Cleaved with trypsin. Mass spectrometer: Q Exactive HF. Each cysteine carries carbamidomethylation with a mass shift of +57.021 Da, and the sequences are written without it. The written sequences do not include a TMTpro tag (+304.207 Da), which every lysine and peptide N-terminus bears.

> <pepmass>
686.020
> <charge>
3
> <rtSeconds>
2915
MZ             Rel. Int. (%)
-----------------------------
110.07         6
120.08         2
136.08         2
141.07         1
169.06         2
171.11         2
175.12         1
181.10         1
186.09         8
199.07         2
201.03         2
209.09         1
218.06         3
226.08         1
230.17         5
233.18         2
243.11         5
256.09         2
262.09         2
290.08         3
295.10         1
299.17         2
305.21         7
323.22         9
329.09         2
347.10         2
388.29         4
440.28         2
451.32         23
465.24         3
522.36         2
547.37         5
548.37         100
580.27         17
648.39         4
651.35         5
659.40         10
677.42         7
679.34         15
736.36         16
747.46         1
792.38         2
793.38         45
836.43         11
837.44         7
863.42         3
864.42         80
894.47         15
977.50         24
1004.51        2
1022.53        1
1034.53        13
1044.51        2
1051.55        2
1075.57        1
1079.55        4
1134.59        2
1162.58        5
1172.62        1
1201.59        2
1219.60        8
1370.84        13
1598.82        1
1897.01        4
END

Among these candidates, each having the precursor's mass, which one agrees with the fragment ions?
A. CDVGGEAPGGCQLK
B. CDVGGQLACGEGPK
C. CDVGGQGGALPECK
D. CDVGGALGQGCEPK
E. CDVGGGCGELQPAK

The answer is D. Match counts for b and y ions: 6 for A, 9 for B, 8 for C, 17 for D and 8 for E.

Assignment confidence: firm
Assignments: 451.32 y1; 548.37 y2; 677.42 y3; 837.44 y4; 894.47 y5; 1022.53 y6; 1079.55 y7; 465.24 b1; 580.27 b2; 679.34 b3; 736.36 b4; 793.38 b5; 864.42 b6; 977.50 b7; 1034.53 b8; 1162.58 b9; 1219.60 b10; 659.40 y3-18; 1004.51 y6-18; 1201.59 b10-18; 651.35 a3; 836.43 a6; 1134.59 a9; 171.11 int LG; 186.09 int GQ; 218.06 int GC; 243.11 int GQG; 262.09 int CE-28; 290.08 int CE; 299.17 int LGQ; 329.09 int GCE-18; 347.10 int GCE; 305.21 whole tag